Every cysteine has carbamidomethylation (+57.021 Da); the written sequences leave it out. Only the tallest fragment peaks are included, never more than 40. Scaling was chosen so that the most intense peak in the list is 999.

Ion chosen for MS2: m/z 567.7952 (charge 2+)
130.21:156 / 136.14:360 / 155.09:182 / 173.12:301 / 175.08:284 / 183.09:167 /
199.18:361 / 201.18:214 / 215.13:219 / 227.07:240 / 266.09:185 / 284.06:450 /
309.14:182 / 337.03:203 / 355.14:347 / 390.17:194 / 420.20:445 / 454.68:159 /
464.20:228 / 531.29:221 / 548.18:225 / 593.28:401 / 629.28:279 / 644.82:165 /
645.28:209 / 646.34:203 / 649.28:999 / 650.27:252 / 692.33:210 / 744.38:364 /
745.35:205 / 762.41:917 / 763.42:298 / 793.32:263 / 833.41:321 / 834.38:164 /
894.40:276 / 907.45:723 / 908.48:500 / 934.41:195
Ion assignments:
- y3, 420.20
- y4, 548.18
- y5, 649.28
- y6, 762.41
- y7, 833.41
- y8, 934.41
- b2, 201.18
- y4-NH3, 531.29
- b2-H2O, 183.09
- b3-H2O, 284.06
- b4-H2O, 355.14
- a2, 173.12
- y5 isotope, 650.27
- y6 isotope, 763.42
- y7 isotope, 834.38
Match: EATALTQCLK
How sure: firm, 99%
Runners-up: n/a
PTMs: only the fixed ones; Formula: C47H83N13O17S; Theoretical neutral mass: 1133.5751 Da; Precursor error: +0.7 ppm; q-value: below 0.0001; Organism: Trichodesmium erythraeum; Order not shown by the fragments: E1-A2, C8-K10

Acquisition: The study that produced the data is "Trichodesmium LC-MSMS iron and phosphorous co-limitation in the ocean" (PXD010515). The sample originates from Trichodesmium erythraeum IMS101. Sample details: strain: IMS101. Proteolysis was carried out with trypsin. The mass spectrometer used for acquisition was Orbitrap Fusion. Fragments were measured at unit resolution, so match them within 0.5 m/z.